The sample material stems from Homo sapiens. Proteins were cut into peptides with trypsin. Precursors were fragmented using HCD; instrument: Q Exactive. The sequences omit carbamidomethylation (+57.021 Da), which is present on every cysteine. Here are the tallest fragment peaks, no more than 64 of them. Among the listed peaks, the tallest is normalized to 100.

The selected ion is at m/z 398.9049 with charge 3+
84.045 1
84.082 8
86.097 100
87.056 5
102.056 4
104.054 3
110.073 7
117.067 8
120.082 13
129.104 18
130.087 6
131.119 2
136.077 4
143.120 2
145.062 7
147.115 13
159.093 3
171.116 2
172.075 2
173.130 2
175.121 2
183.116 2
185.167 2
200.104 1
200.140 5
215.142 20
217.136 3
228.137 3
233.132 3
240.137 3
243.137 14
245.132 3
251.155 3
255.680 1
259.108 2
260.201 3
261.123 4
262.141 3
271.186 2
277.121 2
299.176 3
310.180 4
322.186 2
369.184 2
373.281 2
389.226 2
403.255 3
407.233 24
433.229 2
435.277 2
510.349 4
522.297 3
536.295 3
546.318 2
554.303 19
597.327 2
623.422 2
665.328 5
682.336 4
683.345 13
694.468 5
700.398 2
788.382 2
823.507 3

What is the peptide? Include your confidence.
SGNLEAIHIIK
Chance of being right: 99%

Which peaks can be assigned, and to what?
imm. E-H2O (84.045), imm. K-NH3 (84.082), imm. L/I (86.097), imm. N (87.056), imm. E (102.056), imm. H (110.073), a2 (117.067), y1-H2O (129.104), y1-NH3 (130.087), b2 (145.062), y1 (147.115), internal GN (172.075), internal NL-CO (200.140), internal LE-CO (215.142), internal NL (228.137), internal LE (243.137), internal IH (251.155), y4^2 (255.680), b3 (259.108), y2 (260.201), y3 (373.281), y7-H2O^2 (403.255), internal AIHI (435.277), y4 (510.349), y5 (623.422), y6 (694.468), y7 (823.507)

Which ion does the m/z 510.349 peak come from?
You are looking at y4 at m/z 510.349, which corresponds to the last 4 residues (HIIK), charge 1+.

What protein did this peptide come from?
T-complex protein 1 subunit beta (CCT2, P78371), residues 193 to 203.